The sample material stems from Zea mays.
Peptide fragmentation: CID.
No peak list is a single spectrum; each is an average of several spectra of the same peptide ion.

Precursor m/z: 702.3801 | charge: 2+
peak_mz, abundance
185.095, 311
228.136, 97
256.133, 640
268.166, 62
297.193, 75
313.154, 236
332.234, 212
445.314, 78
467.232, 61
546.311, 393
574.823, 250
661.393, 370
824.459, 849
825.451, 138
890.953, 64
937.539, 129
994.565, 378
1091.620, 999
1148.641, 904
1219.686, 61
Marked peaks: y3 = 332.234, y4 = 445.314, y6 = 661.393, y7 = 824.459, y8 = 937.539, y9 = 994.565, y10 = 1091.620, y10++ = 546.311, y11 = 1148.641, y11++ = 574.823, y12 = 1219.686, b2 = 185.095, b3 = 256.133, b4 = 313.154, b6 = 467.232, a3 = 228.136, int(PGL) = 268.166, y7 13C = 825.451
Call: [Acetyl]-AAAGPGLYSEIGKK
Confidence in the match: high, 99%
Explained intensity: 98% | Bond coverage: 9 of 13 | Order taken from the database: A1-A2, S9-E10, G12-K14